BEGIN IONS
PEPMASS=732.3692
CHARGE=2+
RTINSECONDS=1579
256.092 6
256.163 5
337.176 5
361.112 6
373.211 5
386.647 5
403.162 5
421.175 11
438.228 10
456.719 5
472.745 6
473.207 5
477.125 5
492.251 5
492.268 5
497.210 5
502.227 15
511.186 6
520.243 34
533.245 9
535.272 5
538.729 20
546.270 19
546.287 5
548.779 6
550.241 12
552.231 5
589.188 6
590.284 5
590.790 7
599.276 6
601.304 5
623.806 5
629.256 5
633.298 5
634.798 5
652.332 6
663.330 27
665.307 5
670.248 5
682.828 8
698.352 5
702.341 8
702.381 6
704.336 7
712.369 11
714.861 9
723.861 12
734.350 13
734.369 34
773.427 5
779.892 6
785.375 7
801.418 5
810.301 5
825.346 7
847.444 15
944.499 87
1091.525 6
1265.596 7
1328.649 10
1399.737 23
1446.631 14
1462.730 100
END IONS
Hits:
1. VVSSM(ox)PIALSQC(cam)R (confidence 0.99)
Modified residues: oxidation on M5 and carbamidomethylation on C12
Molecular formula: C60H106N18O20S2
Monoisotopic mass: 1462.7272 Da
Explained intensity: 46%
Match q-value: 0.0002
Taxon: Caulobacter vibrioides
Order not fixed by the main ion series: S10-R13
Assignments:
ion	m/z
y4	550.241
y5 +L	663.330
y6 +A	734.369
y7 +I	847.444
y8 +P	944.499
y8++	472.745
y9 +M(ox)	1091.525
y9++	546.270
y11 +SS	1265.596
y11++	633.298
y12++ +V	682.828
b4	373.211
b5 +M(ox)	520.243
b8 +PIA	801.418
y11-CH4SO++	601.304
b5-H2O	502.227
b6-H2O	599.276
b7-H2O	712.369
a5	492.251
prec-NH3++	723.861
internal-VSSM(ox)	421.175

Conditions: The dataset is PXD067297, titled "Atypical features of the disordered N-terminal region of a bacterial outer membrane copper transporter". The biological source of the sample is Caulobacter vibrioides NA1000. Experimental condition: strain: NA1000; medium: PYE. The peptides come from proteins digested with trypsin. The instrument used was timsTOF Pro.